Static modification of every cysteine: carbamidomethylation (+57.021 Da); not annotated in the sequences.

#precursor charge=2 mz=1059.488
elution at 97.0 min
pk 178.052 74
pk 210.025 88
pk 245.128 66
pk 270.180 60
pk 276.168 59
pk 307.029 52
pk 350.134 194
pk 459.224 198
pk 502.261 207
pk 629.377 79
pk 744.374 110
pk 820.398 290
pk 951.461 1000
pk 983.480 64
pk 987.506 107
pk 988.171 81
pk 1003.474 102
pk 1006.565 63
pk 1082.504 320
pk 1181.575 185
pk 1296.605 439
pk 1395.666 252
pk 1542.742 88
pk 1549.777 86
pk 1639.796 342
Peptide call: YADEPFVDVMPAGSHPETR
Match confidence: confident, 99%
Modified residues: none; Elemental formula: C93H136N24O31S; Source protein: N-acetyl-gamma-glutamyl-phosphate reductase (argC, Q9I5Q9); Organism: Pseudomonas aeruginosa
Fragment assignments: 951.461: y9, 1296.605: y12, 1639.796: y15, 1082.504: y10, 820.398: y15^2, 1395.666: y13, 502.261: y4, 459.224: internal PFVD, 350.134: b3, 1181.575: y11, 1542.742: y14, 245.128: internal PF, 276.168: y2

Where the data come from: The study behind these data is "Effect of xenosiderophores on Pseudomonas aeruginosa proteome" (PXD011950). The sample originates from Pseudomonas aeruginosa PAO1. Sample details: strain: PAO1; material: cell lysate; medium: iron-starvation medium. Proteins were proteolysed with trypsin. MS used: Q Exactive.